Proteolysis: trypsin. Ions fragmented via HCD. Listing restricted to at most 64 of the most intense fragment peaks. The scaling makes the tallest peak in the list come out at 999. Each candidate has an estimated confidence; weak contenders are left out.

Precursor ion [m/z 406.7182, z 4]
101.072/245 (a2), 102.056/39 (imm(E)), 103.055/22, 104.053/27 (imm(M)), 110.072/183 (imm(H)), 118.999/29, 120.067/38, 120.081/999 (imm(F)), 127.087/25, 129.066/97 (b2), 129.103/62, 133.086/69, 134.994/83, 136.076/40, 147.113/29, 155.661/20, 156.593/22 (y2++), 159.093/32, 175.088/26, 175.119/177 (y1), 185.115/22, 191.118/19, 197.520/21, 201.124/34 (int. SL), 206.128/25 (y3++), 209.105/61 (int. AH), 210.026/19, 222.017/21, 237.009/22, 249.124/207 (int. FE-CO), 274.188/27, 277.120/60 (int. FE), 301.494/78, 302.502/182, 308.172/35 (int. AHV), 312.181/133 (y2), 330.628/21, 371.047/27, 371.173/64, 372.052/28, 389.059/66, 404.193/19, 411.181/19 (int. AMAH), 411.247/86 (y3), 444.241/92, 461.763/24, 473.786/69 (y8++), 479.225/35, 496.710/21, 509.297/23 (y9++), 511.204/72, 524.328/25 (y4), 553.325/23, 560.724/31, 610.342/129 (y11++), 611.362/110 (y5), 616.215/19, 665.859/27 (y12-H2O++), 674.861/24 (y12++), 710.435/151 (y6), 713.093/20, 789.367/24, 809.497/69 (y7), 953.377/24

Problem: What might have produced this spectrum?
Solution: GAFEAMAHVVSLVHR (very strong)

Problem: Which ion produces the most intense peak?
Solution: The peak at m/z 120.081 is imm(F): the immonium ion of phenylalanine.

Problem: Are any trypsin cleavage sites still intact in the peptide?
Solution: No site was missed.